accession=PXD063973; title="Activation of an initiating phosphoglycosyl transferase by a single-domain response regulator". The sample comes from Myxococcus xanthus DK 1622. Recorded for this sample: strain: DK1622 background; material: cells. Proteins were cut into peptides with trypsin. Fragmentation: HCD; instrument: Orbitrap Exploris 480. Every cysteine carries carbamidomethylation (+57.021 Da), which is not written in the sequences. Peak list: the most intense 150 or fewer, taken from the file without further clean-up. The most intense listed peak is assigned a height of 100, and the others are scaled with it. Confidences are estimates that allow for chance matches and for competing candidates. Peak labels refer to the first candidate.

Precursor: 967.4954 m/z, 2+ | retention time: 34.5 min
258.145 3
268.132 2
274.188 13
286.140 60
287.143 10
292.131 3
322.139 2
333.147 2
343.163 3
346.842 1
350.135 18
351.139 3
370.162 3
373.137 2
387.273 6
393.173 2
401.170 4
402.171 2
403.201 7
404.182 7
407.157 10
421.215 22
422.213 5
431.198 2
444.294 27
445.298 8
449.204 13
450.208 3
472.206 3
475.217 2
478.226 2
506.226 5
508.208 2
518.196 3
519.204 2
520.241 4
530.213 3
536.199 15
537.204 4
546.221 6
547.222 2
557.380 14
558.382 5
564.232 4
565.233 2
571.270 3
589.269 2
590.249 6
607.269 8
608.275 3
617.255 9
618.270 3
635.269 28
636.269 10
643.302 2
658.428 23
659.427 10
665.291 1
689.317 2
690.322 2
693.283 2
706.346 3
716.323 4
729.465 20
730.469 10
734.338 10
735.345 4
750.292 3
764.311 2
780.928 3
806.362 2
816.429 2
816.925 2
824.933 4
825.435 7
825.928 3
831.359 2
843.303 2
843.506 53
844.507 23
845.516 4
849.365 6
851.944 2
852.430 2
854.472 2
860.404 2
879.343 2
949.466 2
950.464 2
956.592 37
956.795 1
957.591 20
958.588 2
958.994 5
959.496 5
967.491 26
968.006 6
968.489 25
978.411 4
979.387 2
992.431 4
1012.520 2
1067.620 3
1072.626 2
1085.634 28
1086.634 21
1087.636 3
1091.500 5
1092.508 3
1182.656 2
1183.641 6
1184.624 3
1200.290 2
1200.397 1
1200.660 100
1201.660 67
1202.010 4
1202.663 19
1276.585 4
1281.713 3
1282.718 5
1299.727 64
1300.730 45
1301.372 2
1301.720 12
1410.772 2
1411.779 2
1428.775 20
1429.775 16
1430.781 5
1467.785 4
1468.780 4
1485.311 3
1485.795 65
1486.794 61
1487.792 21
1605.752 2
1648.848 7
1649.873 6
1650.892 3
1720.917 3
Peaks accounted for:
y11: 1200.660
y11 M+1: 1201.660
y14: 1485.795
y12: 1299.727
y14 M+1: 1486.794
b3: 286.140
y8: 843.506
y12 M+1: 1300.730
y9: 956.592
b6: 635.269
y10: 1085.634
y4: 444.294
y6: 658.428
y8 M+1: 844.507
y14 M+2: 1487.792
y10 M+1: 1086.634
y7: 729.465
y13: 1428.775
y9 M+1: 957.591
y11 M+2: 1202.663
int. DAY: 350.135
y13 M+1: 1429.775
y5: 557.380
y2: 274.188
b4: 449.204
y7 M+1: 730.469
b6 M+1: 636.269
b7: 734.338
b3 M+1: 287.143
y6 M+1: 659.427
int. DAYG: 407.157
b6-H2O: 617.255
y4 M+1: 445.298
y15: 1648.848
y15²⁺ M+1: 825.435
b8: 849.365
y11-NH3: 1183.641
y3: 387.273
y13 M+2: 1430.781
precursor-NH3²⁺: 958.994
b10: 1091.500
b5: 506.226
y5 M+1: 558.382
precursor-NH3²⁺ M+1: 959.496
y12-H2O M+1: 1282.718
b7 M+1: 735.345
y14-H2O: 1467.785
int. GEVD: 401.170
b7-H2O: 716.323
b12: 1276.585
y8 M+2: 845.516
y15²⁺: 824.933
b9: 978.411
y14-H2O M+1: 1468.780
int. DELN: 472.206
y12-H2O: 1281.713
b4 M+1: 450.208
y10 M+2: 1087.636
y10-H2O: 1067.620
int. DAY M+1: 351.139
b10 M+1: 1092.508
a3: 258.145
a7: 706.346
int. AYG: 292.131
y11-H2O: 1182.656
b4-H2O: 431.198
y13-H2O: 1410.772
y13-H2O M+1: 1411.779
y9 M+2: 958.588
int. GEVD M+1: 402.171
y16-NH3²⁺: 851.944
b8-H2O: 831.359
b3-H2O: 268.132
Best match: VDAYGEVDELNATLGLVR (0.50); VDAYGEVDELNATIGLVR (0.50)
These differ only by I and L, which have the same mass.
Observed mass: 1932.976 Da